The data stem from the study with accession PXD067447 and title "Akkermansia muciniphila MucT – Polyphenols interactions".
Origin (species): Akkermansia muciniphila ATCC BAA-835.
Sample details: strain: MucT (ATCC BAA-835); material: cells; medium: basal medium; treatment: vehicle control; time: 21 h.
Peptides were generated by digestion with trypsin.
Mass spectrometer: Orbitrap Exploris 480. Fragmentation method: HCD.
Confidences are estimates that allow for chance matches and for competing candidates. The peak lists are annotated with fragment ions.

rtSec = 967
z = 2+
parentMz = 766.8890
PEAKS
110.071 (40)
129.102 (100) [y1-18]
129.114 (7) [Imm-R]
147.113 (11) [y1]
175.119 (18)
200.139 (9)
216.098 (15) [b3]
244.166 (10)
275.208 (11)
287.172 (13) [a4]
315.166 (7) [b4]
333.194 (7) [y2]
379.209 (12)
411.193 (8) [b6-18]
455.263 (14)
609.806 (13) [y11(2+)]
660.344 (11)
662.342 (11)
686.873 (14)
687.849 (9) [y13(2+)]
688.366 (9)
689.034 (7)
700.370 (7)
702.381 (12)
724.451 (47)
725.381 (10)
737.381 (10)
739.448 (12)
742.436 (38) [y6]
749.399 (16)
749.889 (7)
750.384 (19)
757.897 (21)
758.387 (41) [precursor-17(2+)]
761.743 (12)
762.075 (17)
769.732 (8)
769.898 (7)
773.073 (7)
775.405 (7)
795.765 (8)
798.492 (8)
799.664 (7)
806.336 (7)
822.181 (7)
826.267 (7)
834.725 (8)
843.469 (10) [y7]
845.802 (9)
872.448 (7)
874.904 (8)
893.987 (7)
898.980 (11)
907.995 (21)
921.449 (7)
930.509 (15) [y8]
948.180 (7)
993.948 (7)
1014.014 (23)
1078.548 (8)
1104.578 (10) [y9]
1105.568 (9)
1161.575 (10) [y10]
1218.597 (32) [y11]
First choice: TGGVGGC[Propionamide]STPGRVWK (confidence 0.90)
Mods: propionamide on C7; Bonds covered: 10 of 14; Observed mass: 1531.763 Da; Order taken from the database: T1-G2, P10-V13